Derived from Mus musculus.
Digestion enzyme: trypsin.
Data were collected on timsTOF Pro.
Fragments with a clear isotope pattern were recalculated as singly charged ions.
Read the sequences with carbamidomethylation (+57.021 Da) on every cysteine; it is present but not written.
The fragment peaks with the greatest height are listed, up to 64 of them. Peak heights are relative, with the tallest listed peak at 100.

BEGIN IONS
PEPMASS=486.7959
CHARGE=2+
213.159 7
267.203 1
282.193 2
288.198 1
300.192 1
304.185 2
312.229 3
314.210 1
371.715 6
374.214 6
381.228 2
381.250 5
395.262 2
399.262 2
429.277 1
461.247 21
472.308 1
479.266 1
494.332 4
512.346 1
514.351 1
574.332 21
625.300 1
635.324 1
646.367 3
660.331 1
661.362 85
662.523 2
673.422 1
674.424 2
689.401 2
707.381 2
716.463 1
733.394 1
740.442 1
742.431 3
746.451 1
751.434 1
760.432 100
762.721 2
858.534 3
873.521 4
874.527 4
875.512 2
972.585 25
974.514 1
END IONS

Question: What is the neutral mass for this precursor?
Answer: Using (m/z − 1.00728) × 2, the mass is 971.577 Da.

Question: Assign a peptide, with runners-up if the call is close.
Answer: VLVSLSAAGR
Reliability: 0.99

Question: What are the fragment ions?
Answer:
y8+	760.43
y7+	661.36
parent+	972.59
y5+	461.25
y6+	574.33
b2+	213.16
y4+	374.21
y8-H2O++	371.72
b4-H2O+	381.25
b5-H2O+	494.33
y9+ 13C	874.53
y9+	873.52
b3+	312.23
y8-H2O+	742.43
b4+	399.26
int LVS	300.19
b5+	512.35

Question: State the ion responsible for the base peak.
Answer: The ion y8+ gives the peak at m/z 760.432; it corresponds to the last 8 residues (VSLSAAGR), charge 1+.

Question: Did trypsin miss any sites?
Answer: None were missed.